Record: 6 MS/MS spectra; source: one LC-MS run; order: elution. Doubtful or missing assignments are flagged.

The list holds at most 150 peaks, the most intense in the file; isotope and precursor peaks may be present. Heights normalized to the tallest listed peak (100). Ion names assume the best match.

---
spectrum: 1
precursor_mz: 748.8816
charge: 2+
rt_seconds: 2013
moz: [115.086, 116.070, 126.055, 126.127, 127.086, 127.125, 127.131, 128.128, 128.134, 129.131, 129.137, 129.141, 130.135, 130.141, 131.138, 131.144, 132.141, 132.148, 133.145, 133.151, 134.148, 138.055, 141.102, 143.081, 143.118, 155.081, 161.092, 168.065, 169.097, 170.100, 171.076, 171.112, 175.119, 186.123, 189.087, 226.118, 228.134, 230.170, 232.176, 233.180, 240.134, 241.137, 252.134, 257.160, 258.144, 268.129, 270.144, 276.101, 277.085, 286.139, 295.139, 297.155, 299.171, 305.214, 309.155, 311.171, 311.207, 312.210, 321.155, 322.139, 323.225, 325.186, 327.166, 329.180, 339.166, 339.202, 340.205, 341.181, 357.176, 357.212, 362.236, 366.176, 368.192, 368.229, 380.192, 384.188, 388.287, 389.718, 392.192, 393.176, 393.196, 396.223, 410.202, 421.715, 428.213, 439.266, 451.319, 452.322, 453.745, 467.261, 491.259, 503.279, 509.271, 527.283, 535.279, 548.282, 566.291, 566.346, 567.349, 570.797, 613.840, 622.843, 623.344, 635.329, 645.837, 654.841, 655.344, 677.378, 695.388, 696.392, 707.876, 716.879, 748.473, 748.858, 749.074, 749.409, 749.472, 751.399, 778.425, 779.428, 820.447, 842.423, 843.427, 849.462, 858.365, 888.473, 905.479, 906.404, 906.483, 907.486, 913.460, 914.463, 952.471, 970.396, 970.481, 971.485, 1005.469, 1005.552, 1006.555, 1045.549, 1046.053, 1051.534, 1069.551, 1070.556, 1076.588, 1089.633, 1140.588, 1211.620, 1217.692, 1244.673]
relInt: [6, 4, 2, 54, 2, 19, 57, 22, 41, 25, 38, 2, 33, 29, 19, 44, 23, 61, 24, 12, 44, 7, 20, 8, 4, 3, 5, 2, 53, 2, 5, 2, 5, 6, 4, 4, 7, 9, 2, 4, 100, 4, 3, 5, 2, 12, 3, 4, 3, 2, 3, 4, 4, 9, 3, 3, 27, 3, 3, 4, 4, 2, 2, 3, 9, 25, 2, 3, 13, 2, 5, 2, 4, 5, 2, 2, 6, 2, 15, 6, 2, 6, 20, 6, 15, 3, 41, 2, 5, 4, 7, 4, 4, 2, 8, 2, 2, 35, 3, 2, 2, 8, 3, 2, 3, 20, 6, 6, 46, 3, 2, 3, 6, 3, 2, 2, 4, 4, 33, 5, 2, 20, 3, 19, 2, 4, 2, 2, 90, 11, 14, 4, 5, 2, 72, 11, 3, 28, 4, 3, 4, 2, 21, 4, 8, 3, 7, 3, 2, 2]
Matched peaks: y1 (451.319) | y2 (566.346) | y3 (695.388) | y4 (842.423) | y5 (913.460) | y6 (970.481) | y7 (1069.551) | y7^2+ (535.279) | y8 (1140.588) | y8^2+ (570.797) | y9 (1211.620) | y10^2+ (654.841) | b2 (189.087) | b3 (286.139) | b4 (357.176) | b5 (428.213) | b6 (527.283) | y3-18 (677.378) | y4-64 (778.425) | y5-64 (849.462) | y6-64 (906.483) | y6-18 (952.471) | y7-64 (1005.552) | y7-18 (1051.534) | y7-64^2+ (503.279) | y8-64 (1076.588) | y10-64 (1244.673) | y10-64^2+ (622.843) | y10-18^2+ (645.837) | b2-18 (171.076) | b3-18 (268.129) | b4-18 (339.166) | b5-18 (410.202) | b6-18 (509.271) | b7-18 (566.291) | a2 (161.092) | a3 (258.144) | a4 (329.180) | precursor-64^2+ (716.879) | AVG internal (228.134) | PAA internal (240.134) | TPA-18 internal (252.134) | TPA internal (270.144) | GAM(ox) internal (276.101) | AAVG internal (299.171) | PAAV internal (339.202) | TPAA internal (341.181) | PAAVG internal (396.223) | PAAVGA internal (467.261) | cleaved tag (305.214) | tag reporter (126.127) | tag reporter (127.125) | tag reporter (127.131) | tag reporter (128.128) | tag reporter (128.134) | tag reporter (129.131) | tag reporter (129.137) | tag reporter (129.141) | tag reporter (130.135) | tag reporter (130.141) | tag reporter (131.138) | tag reporter (131.144) | tag reporter (132.141) | tag reporter (132.148) | tag reporter (133.145) | tag reporter (133.151) | tag reporter (134.148) | PAA internal M+1 (241.137) | PAAV internal M+1 (340.205) | y1 M+1 (452.322) | y2 M+1 (567.349) | y10-64^2+ M+1 (623.344) | y10^2+ M+1 (655.344) | y3 M+1 (696.392) | y4-64 M+1 (779.428) | y4 M+1 (843.427) | y6-64 M+1 (907.486) | y5 M+1 (914.463) | y6 M+1 (971.485) | y7-64 M+1 (1006.555) | y7 M+1 (1070.556)
Candidates, best first: {"STPAAVGAM(ox)EDK(tmtpro)": 0.99}

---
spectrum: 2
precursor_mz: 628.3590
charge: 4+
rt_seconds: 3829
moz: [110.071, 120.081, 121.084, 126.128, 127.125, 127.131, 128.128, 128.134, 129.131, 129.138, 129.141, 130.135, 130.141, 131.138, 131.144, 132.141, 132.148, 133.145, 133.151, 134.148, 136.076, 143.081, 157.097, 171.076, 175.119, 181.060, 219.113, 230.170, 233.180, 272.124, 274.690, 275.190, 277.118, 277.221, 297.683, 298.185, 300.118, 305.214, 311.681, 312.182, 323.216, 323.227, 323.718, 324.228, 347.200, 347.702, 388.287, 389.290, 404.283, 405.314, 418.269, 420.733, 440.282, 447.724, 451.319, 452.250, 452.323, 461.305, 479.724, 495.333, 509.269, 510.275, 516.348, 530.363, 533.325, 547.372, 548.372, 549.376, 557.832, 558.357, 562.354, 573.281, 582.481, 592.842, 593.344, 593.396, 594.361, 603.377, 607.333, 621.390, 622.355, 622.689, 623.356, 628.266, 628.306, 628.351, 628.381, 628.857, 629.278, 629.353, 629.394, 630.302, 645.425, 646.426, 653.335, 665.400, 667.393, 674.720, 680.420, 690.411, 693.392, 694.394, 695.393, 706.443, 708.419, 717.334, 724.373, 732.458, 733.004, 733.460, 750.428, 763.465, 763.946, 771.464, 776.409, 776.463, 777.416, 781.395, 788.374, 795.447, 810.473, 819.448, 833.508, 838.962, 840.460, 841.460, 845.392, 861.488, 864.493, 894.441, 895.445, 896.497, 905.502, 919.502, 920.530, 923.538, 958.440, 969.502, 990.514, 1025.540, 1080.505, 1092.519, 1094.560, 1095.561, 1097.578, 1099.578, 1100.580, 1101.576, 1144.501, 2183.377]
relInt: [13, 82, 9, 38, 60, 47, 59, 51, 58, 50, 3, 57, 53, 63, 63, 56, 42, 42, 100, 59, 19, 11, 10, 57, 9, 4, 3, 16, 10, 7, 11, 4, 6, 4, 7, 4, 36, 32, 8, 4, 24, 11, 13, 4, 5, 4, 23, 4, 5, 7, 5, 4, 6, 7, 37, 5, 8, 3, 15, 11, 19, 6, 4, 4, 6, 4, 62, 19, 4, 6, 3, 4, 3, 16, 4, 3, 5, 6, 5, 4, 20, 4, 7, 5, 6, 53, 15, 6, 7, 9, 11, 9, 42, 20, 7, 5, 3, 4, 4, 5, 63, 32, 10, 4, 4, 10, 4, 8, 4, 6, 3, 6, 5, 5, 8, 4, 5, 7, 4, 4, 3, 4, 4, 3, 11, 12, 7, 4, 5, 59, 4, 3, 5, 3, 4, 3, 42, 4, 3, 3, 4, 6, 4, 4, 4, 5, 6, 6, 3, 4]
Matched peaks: y1 (451.319) | y2 (548.372) | y2^2+ (274.690) | y3 (645.425) | y3^2+ (323.216) | y4 (732.458) | y5 (833.508) | y6 (920.530) | b1 (452.250) | b2 (509.269) | b3 (622.355) | b4 (693.392) | b5 (840.460) | b6 (969.502) | b9^2+ (795.447) | b10^2+ (838.962) | y2-18 (530.363) | b3-64 (558.357) | b4-64 (629.394) | b5-64 (776.463) | b6-64 (905.502) | a3 (594.361) | a4 (665.400) | STK(tmtpro)-18 internal (603.377) | STK(tmtpro) internal (621.390) | STK(tmtpro)S internal (708.419) | ESTK(tmtpro) internal (750.428) | Imm-F (120.081) | cleaved tag (305.214) | tag reporter (126.128) | tag reporter (127.125) | tag reporter (127.131) | tag reporter (128.128) | tag reporter (128.134) | tag reporter (129.131) | tag reporter (129.138) | tag reporter (129.141) | tag reporter (130.135) | tag reporter (130.141) | tag reporter (131.138) | tag reporter (131.144) | tag reporter (132.141) | tag reporter (132.148) | tag reporter (133.145) | tag reporter (133.151) | tag reporter (134.148) | Imm-F M+1 (121.084) | y2^2+ M+1 (275.190) | y3^2+ M+1 (323.718) | y1 M+1 (452.323) | b2 M+1 (510.275) | y2 M+1 (549.376) | b3 M+1 (623.356) | y3 M+1 (646.426) | b4 M+1 (694.394) | b4 M+2 (695.393) | y4 M+1 (733.460) | b5 M+1 (841.460)
Candidates, best first: {"(tmtpro)-M(ox)GLAFESTK(tmtpro)STSPPK(tmtpro) selected as M+1": 0.99}

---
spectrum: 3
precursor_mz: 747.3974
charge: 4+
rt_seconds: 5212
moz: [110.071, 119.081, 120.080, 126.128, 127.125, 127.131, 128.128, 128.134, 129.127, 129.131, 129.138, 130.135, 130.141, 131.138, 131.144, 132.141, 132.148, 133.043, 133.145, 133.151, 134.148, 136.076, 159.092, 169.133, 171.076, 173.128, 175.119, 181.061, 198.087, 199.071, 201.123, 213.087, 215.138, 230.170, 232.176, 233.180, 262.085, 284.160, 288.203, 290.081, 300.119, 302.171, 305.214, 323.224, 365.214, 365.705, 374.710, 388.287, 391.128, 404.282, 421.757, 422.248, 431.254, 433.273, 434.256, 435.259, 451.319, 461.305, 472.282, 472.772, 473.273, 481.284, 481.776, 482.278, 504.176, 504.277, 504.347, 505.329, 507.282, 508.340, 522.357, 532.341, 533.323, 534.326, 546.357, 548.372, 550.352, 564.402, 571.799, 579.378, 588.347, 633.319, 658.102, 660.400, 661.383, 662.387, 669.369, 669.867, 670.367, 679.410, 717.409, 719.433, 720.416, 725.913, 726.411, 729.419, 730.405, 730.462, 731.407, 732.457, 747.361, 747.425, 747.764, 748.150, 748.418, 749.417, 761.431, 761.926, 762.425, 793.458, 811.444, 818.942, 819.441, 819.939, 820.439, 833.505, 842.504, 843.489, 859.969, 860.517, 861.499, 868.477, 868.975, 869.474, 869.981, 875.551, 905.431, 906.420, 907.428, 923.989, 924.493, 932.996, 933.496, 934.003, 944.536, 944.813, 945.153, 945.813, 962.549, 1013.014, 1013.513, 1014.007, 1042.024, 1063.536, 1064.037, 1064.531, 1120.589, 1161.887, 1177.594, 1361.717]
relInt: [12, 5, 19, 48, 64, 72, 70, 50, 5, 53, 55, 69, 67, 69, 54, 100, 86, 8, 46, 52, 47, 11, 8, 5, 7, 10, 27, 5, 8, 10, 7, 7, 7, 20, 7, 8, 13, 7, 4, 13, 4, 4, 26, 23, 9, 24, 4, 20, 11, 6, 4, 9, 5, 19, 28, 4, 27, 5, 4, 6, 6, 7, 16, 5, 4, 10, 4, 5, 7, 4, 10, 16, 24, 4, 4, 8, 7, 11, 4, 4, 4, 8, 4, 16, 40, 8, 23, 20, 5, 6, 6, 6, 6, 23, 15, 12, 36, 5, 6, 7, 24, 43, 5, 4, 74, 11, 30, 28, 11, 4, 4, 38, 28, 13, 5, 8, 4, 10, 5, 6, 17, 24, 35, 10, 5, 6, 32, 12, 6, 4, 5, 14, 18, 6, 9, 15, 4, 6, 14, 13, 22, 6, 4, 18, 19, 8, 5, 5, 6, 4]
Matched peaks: y1 (175.119) | y4 (504.277) | y5 (633.319) | y8 (905.431) | y9^2+ (669.369) | y10^2+ (725.913) | y11^2+ (761.431) | y12^2+ (818.942) | y13^2+ (868.477) | y14^2+ (932.996) | y15^2+ (1013.014) | y16^2+ (1063.536) | b1 (434.256) | b2 (533.323) | b3 (661.383) | b5 (861.499) | b6 (962.549) | y13-17^2+ (859.969) | y14-18^2+ (923.989) | b4-18 (730.405) | b5-18 (843.489) | b6-18 (944.536) | a2 (505.329) | a5 (833.505) | SLT-18 internal (284.160) | SLT internal (302.171) | TC(cam)E internal (391.128) | C(cam)EVD internal (504.176) | DALK(tmtpro) internal (732.457) | Imm-C(cam) (133.043) | cleaved tag (305.214) | tag reporter (126.128) | tag reporter (127.125) | tag reporter (127.131) | tag reporter (128.128) | tag reporter (128.134) | tag reporter (129.127) | tag reporter (129.131) | tag reporter (129.138) | tag reporter (130.135) | tag reporter (130.141) | tag reporter (131.138) | tag reporter (131.144) | tag reporter (132.141) | tag reporter (132.148) | tag reporter (133.145) | tag reporter (133.151) | tag reporter (134.148) | b1 M+1 (435.259) | b2 M+1 (534.326) | b3 M+1 (662.387) | y9^2+ M+1 (669.867) | y9^2+ M+2 (670.367) | y10^2+ M+1 (726.411) | b4-18 M+1 (731.407) | y11^2+ M+1 (761.926) | y11^2+ M+2 (762.425) | y12^2+ M+1 (819.441) | y12^2+ M+2 (819.939) | y12^2+ M+3 (820.439) | y13^2+ M+1 (868.975) | y13^2+ M+2 (869.474) | y13^2+ M+3 (869.981) | y14-18^2+ M+1 (924.493) | y14^2+ M+1 (933.496) | y14^2+ M+2 (934.003) | y15^2+ M+1 (1013.513) | y15^2+ M+2 (1014.007) | y16^2+ M+1 (1064.037) | y16^2+ M+2 (1064.531)
Candidates, best first: {"(tmtpro)-Q(deam)VQSLTC(cam)EVDALK(tmtpro)GTNESLER": 0.65, "(tmtpro)-QVQ(deam)SLTC(cam)EVDALK(tmtpro)GTNESLER": 0.15, "(tmtpro)-QVQSLTC(cam)EVDALK(tmtpro)GTNESLER selected as M+1": 0.15}

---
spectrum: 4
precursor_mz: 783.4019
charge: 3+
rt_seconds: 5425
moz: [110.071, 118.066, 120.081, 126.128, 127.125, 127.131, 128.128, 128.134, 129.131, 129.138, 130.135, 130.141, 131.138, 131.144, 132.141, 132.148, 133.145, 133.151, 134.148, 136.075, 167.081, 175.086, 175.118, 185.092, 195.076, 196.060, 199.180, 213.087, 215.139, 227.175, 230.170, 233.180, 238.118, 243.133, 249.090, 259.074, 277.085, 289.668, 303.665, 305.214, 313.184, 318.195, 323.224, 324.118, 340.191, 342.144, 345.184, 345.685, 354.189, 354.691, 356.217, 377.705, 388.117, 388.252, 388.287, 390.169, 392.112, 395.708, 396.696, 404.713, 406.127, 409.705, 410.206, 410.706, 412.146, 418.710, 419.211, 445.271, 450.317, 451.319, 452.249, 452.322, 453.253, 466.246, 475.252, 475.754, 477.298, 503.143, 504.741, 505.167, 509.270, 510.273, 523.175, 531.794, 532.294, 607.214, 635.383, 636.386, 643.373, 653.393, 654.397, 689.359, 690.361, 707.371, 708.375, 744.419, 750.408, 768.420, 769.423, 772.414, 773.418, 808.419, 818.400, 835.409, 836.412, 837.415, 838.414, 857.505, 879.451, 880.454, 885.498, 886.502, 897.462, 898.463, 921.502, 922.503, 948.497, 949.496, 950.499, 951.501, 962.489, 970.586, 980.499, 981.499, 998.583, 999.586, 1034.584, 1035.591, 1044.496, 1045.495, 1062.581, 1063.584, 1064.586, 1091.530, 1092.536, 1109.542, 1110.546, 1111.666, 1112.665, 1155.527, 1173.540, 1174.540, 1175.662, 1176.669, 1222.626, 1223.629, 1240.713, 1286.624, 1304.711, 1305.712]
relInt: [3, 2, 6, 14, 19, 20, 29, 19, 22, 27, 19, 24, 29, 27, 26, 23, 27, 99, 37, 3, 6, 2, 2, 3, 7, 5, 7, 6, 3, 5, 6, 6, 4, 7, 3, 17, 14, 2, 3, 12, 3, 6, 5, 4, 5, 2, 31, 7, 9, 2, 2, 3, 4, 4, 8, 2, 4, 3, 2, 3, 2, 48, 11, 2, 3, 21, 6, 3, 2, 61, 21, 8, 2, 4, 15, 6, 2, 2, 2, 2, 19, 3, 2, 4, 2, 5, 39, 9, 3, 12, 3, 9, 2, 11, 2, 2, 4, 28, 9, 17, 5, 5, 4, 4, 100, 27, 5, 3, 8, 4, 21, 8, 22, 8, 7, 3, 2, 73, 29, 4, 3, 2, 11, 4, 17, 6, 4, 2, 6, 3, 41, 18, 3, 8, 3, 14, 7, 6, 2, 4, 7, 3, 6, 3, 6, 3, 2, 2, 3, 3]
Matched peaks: y1 (451.319) | y5 (1044.496) | y6 (1173.540) | y7 (1286.624) | b1 (452.249) | b2 (509.270) | b4 (707.371) | b5 (836.412) | b6 (949.496) | b7 (1062.581) | b8 (1175.662) | b9 (1304.711) | y6-18 (1155.527) | b2-64 (445.271) | b4-64 (643.373) | b4-18 (689.359) | b5-64 (772.414) | b5-18 (818.400) | b6-64 (885.498) | b7-64 (998.583) | b8-64 (1111.666) | b9-64 (1240.713) | a5 (808.419) | a6 (921.502) | a7 (1034.584) | ELL internal (356.217) | cleaved tag (305.214) | tag reporter (126.128) | tag reporter (127.125) | tag reporter (127.131) | tag reporter (128.128) | tag reporter (128.134) | tag reporter (129.131) | tag reporter (129.138) | tag reporter (130.135) | tag reporter (130.141) | tag reporter (131.138) | tag reporter (131.144) | tag reporter (132.141) | tag reporter (132.148) | tag reporter (133.145) | tag reporter (133.151) | tag reporter (134.148) | y1 M+1 (452.322) | b1 M+1 (453.253) | b2 M+1 (510.273) | b4-18 M+1 (690.361) | b4 M+1 (708.375) | b5-64 M+1 (773.418) | b5 M+1 (837.415) | b5 M+2 (838.414) | b6-64 M+1 (886.502) | a6 M+1 (922.503) | b6 M+1 (950.499) | b6 M+2 (951.501) | b7-64 M+1 (999.586) | a7 M+1 (1035.591) | y5 M+1 (1045.495) | b7 M+1 (1063.584) | b7 M+2 (1064.586) | b8-64 M+1 (1112.665) | y6 M+1 (1174.540) | b8 M+1 (1176.669) | b9 M+1 (1305.712)
Candidates, best first: {"(tmtpro)-M(ox)GPTELLIEM(diox)EDWK(tmtpro)": 0.55, "(tmtpro)-M(ox)GPTELLIEMEDW(diox)K(tmtpro)": 0.30}

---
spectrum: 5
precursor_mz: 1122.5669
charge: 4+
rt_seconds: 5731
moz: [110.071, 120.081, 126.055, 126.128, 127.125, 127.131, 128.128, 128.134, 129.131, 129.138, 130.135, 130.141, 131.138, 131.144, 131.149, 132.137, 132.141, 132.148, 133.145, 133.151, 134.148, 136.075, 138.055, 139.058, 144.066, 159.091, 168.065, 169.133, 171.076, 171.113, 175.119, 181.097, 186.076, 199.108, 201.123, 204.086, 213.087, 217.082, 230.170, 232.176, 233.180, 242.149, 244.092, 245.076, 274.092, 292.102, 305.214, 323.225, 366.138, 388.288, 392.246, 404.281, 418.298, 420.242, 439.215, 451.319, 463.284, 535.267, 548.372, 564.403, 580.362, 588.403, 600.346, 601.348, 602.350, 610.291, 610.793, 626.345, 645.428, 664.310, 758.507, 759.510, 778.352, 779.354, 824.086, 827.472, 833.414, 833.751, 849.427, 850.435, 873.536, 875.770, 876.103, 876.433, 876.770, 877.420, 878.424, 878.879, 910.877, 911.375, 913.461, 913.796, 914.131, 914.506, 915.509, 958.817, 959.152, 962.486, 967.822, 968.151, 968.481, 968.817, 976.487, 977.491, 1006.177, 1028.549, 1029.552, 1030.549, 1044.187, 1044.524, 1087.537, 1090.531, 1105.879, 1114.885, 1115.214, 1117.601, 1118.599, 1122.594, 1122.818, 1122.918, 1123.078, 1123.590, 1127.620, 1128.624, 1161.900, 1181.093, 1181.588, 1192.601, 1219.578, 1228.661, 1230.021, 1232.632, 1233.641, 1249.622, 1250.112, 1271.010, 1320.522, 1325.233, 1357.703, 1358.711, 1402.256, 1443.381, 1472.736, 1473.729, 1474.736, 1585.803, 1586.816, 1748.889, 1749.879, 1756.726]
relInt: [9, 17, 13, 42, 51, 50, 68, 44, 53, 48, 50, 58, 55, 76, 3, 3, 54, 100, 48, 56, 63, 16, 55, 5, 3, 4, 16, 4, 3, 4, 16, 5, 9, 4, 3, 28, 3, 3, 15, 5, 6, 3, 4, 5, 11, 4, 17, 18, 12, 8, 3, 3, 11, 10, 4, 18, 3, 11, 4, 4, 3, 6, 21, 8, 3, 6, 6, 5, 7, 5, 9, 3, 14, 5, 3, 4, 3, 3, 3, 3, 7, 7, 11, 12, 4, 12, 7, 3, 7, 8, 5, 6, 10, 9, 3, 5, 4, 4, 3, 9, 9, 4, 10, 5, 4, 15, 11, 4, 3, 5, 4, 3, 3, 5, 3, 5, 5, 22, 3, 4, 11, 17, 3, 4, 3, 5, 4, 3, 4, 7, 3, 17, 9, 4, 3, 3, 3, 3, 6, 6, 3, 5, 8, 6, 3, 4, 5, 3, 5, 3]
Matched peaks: y1 (175.119) | y5 (600.346) | y7 (827.472) | y8 (914.506) | y9 (1028.549) | y10 (1127.620) | y11 (1228.661) | y12 (1357.703) | y13 (1472.736) | y14 (1585.803) | y15 (1748.889) | b1 (420.242) | b2 (535.267) | b3 (664.310) | b4 (778.352) | b5 (877.420) | b6 (976.487) | b7 (1090.531) | b8 (1219.578) | b17^3+ (875.770) | b18^3+ (913.461) | b19^3+ (967.822) | a1 (392.246) | a5 (849.427) | Imm-H (110.071) | Imm-Y (136.075) | cleaved tag (305.214) | tag reporter (126.128) | tag reporter (127.125) | tag reporter (127.131) | tag reporter (128.128) | tag reporter (128.134) | tag reporter (129.131) | tag reporter (129.138) | tag reporter (130.135) | tag reporter (130.141) | tag reporter (131.138) | tag reporter (131.144) | tag reporter (131.149) | tag reporter (132.137) | tag reporter (132.141) | tag reporter (132.148) | tag reporter (133.145) | tag reporter (133.151) | tag reporter (134.148) | y5 M+1 (601.348) | y5 M+2 (602.350) | b4 M+1 (779.354) | a5 M+1 (850.435) | b17^3+ M+1 (876.103) | b17^3+ M+2 (876.433) | b17^3+ M+3 (876.770) | b5 M+1 (878.424) | b18^3+ M+1 (913.796) | b18^3+ M+2 (914.131) | y8 M+1 (915.509) | b19^3+ M+1 (968.151) | b19^3+ M+2 (968.481) | b19^3+ M+3 (968.817) | b6 M+1 (977.491) | y9 M+1 (1029.552) | y9 M+2 (1030.549) | y10 M+1 (1128.624) | y12 M+1 (1358.711) | y13 M+1 (1473.729) | y13 M+2 (1474.736) | y14 M+1 (1586.816) | y15 M+1 (1749.879)
Candidates, best first: {"(tmtpro)-DN(deam)ENVVNEYSSELEK(tmtpro)HQLYIDETVNSNIPTNLR selected as M+1": 0.90}

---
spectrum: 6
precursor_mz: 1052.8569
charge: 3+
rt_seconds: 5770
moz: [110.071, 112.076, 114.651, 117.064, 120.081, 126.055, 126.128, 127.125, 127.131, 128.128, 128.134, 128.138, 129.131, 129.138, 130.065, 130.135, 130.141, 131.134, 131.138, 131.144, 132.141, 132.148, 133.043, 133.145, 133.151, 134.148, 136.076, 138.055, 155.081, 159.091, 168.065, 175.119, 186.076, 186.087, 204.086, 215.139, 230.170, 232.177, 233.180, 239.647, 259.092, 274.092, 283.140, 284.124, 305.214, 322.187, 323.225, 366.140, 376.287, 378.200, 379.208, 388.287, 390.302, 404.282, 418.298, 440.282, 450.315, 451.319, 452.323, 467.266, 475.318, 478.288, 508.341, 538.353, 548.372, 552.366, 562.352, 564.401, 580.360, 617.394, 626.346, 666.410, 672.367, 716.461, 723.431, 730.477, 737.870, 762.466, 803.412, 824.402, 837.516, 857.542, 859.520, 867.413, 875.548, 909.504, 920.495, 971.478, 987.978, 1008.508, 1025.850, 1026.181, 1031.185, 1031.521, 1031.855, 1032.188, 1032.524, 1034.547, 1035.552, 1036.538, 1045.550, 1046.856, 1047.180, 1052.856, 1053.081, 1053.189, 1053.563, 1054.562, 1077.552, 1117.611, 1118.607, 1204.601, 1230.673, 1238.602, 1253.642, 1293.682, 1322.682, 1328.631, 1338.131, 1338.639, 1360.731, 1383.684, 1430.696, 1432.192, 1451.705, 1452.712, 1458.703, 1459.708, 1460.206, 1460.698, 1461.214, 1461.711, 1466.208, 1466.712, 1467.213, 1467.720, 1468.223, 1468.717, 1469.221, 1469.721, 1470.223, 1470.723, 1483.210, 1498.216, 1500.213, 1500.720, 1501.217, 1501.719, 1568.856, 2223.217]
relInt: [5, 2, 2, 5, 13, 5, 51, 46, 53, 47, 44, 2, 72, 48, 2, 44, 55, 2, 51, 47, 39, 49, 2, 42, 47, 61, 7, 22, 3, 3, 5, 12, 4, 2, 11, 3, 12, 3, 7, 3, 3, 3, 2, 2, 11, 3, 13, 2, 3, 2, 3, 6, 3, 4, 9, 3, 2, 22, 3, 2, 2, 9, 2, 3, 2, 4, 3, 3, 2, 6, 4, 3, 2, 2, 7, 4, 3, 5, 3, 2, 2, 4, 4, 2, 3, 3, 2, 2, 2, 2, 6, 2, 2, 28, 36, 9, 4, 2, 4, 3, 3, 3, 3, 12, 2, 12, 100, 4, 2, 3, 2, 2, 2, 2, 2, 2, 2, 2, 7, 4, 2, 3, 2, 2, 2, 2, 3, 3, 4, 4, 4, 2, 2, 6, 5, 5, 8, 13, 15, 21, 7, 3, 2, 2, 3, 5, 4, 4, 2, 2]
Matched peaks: y1 (175.119) | y2 (322.187) | y3 (478.288) | y3^2+ (239.647) | y7^2+ (467.266) | b1 (418.298) | b3 (617.394) | b4 (730.477) | b5 (859.520) | b7 (1117.611) | y6-17 (803.412) | y8-17 (1045.550) | a1 (390.302) | precursor-64^3+ (1031.185) | Imm-F (120.081) | cleaved tag (305.214) | tag reporter (126.128) | tag reporter (127.125) | tag reporter (127.131) | tag reporter (128.128) | tag reporter (128.134) | tag reporter (128.138) | tag reporter (129.131) | tag reporter (129.138) | tag reporter (130.135) | tag reporter (130.141) | tag reporter (131.134) | tag reporter (131.138) | tag reporter (131.144) | tag reporter (132.141) | tag reporter (132.148) | tag reporter (133.145) | tag reporter (133.151) | tag reporter (134.148) | precursor-64^3+ M+1 (1031.521) | precursor-64^3+ M+2 (1031.855) | precursor-64^3+ M+3 (1032.188) | b7 M+1 (1118.607)
Candidates, best first: {"(tmtpro)-IAQLEEELEEEQSNM(ox)ELLNDRFR selected as M+1": 0.90}

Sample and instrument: Organism(s): Homo sapiens. Protease used: trypsin. The spectra come from Orbitrap Exploris 480, and fragmentation was by HCD.